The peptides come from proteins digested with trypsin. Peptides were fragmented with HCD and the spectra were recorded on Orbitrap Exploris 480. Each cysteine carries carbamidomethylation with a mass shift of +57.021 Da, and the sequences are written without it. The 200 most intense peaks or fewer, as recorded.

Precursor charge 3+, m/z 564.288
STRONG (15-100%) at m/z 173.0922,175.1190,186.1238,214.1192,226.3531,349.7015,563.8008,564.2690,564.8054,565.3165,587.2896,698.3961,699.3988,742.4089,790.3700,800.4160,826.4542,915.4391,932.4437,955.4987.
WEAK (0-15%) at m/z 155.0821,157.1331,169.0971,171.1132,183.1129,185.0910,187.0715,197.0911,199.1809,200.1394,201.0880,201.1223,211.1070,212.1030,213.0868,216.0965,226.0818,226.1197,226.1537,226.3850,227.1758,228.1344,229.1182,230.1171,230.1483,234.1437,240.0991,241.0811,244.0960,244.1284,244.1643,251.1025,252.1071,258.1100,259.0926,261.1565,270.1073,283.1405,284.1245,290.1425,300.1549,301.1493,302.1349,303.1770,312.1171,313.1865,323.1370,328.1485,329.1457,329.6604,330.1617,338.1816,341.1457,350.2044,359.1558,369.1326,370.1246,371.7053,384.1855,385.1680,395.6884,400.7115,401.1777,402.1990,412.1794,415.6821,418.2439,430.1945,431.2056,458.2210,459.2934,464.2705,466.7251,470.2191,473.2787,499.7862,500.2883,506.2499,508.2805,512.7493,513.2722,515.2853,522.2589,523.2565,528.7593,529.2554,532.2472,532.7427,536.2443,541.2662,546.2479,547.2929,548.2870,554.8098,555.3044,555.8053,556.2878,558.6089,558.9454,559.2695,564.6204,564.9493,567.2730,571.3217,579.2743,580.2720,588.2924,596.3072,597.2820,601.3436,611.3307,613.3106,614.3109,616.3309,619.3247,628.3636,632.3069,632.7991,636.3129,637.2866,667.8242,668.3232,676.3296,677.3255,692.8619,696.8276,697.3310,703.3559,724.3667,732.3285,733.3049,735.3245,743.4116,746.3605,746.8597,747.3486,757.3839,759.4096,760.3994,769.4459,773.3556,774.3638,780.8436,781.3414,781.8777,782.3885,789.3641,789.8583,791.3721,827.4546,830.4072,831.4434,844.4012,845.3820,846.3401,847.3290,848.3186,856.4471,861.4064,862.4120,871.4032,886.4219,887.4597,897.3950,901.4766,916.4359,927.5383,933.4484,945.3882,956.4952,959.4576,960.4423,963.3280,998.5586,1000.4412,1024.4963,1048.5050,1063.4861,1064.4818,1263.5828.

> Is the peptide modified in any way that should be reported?
None.

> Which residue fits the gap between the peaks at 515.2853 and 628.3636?
Peak-to-peak difference 113.0783; matches leucine or isoleucine (L/I), residue mass 113.0841.

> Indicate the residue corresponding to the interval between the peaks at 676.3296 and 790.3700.
The residue matching the gap of 114.0404 is asparagine (N), residue mass 114.0429.

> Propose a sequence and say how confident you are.
- KAVESLMAANEEKDR: high

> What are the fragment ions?
y1 +R	175.1190
y2 +D	290.1425
y3 +K	418.2439
y5 +EE	676.3296
y6 +N	790.3700
y6^2+	395.6884
y7 +A	861.4064
y7^2+	431.2056
y8 +A	932.4437
y8^2+	466.7251
y9 +M	1063.4861
y9^2+	532.2472
y11^2+ +SL	632.3069
y12^2+ +E	696.8276
y13^2+ +V	746.3605
y14^2+ +A	781.8777
b2 +KA	200.1394
b5 +VES	515.2853
b6 +L	628.3636
b7 +M	759.4096
b9 +AA	901.4766
y5-18^2+	329.6604
b2-17	183.1129
prec-17^3+	558.6089
internal AVE	300.1549
prec-17^3+ iso1	558.9454
y12^2+ iso1	697.3310
y13^2+ iso1	746.8597
y6 iso1	791.3721
y7 iso1	862.4120
y8 iso1	933.4484
y9 iso1	1064.4818